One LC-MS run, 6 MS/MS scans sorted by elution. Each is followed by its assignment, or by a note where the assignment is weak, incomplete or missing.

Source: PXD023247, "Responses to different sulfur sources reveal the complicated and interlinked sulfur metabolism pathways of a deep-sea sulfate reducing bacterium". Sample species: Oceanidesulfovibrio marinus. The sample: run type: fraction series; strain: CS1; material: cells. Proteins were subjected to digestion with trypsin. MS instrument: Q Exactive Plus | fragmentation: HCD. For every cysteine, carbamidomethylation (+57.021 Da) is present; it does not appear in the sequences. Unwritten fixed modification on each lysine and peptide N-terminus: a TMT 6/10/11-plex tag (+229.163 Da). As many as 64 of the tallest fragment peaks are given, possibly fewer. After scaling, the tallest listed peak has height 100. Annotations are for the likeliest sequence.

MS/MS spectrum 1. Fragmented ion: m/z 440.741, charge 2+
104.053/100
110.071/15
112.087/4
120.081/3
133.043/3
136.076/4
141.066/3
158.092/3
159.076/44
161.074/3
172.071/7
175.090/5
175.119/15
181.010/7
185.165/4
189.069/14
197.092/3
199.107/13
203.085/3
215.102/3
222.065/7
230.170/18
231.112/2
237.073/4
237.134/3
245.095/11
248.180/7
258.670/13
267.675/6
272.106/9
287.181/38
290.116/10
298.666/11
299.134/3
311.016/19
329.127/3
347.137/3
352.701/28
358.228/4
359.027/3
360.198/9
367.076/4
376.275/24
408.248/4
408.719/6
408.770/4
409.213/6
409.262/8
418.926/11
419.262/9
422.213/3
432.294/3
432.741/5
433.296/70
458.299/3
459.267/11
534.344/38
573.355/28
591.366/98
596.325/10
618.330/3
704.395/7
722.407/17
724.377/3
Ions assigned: nothing assigned
Putative IDs: no reliable match
Neutral mass: 879.467 Da

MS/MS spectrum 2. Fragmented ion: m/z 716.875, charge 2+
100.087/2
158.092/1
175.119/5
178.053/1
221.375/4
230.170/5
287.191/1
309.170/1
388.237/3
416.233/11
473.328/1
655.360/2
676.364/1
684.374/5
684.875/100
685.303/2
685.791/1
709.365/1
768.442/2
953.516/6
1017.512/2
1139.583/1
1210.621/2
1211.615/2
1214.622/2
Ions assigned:
y1+ 175.119
y10+ 1017.512
b1+ 287.191
b2+ 416.233
b5+ 655.360
b6+ 768.442
y1-NH3+ 158.092
y10-CH4SO+ 953.516
a2+ 388.237
precursor-CH4SO++ 684.875
tag ion 230.170
Putative IDs:
1. GEPAAISGQAM[+15.9949]R [85%]
Intensity explained: 83%
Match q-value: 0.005
Neutral mass: 1431.735 Da

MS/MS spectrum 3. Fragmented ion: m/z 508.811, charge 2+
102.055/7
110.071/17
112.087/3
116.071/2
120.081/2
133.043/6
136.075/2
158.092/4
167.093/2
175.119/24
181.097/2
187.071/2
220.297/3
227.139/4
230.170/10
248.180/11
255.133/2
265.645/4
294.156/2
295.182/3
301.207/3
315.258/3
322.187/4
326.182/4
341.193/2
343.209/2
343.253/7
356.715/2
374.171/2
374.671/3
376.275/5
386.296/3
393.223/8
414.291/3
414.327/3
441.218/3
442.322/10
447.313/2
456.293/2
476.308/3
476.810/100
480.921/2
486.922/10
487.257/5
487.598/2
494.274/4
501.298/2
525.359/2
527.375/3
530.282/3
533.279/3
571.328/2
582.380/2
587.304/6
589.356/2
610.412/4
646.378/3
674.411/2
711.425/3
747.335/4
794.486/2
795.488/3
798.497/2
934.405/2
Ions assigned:
y1+ 175.119
y3+ 343.209
b1+ 301.207
b2+ 414.291
b3+ 527.375
b4+ 674.411
y1-NH3+ 158.092
y3-NH3+ 326.182
b4-CH4SO+ 610.412
a2+ 386.296
precursor-CH4SO++ 476.810
immonium R-NH3 112.087
tag ion 230.170
Putative IDs:
1. AILM[+15.9949]PAR [45%]
Neutral mass: 1015.607 Da
Another precursor seems to contribute: IVM[+15.9949]GECGHAFR/3 at m/z 507.92, with y2+ 322.187, y3+ 393.223, b2+ 442.322, y4+ 530.282, y5+ 587.304, b3+ 589.356, b4+ 646.378, y6+ 747.335

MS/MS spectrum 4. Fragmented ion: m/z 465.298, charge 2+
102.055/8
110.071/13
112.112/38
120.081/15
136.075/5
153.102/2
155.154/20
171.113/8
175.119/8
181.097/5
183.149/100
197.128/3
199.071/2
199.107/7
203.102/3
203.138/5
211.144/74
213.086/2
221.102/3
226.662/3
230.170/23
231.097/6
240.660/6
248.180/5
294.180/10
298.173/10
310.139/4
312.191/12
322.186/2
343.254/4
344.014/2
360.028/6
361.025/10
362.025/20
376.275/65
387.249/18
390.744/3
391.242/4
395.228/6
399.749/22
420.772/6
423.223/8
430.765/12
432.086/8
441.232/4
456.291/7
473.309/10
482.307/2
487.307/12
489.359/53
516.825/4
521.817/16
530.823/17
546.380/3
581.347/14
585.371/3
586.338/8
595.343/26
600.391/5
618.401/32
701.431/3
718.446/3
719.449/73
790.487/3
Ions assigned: nothing assigned
Putative IDs: no peptide assigned
Neutral mass: 928.581 Da

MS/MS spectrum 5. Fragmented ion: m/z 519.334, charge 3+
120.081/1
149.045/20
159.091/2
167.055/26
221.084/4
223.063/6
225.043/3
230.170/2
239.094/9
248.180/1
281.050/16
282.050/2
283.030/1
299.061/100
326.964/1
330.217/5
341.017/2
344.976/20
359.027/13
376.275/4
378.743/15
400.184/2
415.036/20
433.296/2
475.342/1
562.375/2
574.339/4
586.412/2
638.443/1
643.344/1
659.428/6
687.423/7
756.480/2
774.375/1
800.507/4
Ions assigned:
y1+ 376.275
y2+ 475.342
y3+ 562.375
y4+ 659.428
y4++ 330.217
y5+ 756.480
y5++ 378.743
b4+ 574.339
b5+ 687.423
b6+ 800.507
tag ion 230.170
Putative IDs:
1. SIGSLLPPSVK [95%]
Intensity explained: 17%
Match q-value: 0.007
Neutral mass: 1554.980 Da

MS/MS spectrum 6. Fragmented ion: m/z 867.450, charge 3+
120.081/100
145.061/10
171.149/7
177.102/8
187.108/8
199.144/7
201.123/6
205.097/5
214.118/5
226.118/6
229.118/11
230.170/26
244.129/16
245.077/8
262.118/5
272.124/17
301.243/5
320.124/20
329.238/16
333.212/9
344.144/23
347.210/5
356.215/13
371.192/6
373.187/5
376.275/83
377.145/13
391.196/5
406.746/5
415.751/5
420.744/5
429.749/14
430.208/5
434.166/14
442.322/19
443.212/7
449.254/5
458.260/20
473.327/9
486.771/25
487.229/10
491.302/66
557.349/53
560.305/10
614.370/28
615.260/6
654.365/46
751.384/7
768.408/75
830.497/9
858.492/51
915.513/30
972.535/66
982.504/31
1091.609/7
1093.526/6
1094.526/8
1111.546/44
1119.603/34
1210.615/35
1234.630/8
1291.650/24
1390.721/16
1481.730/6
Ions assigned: nothing assigned
Putative IDs: unknown
Neutral mass: 2599.328 Da
A peptide near this m/z would explain some peaks: VIDGPFGGFNGVVEDVNYDK/3 at m/z 867.12, with y1+ 376.275, b2+ 442.322, y2+ 491.302, b3+ 557.349, b4+ 614.370, y3+ 654.365, y4+ 768.408, b6+ 858.492, b7+ 915.513, b8+ 972.535, y6+ 982.504, y7+ 1111.546, b9+ 1119.603, y8+ 1210.615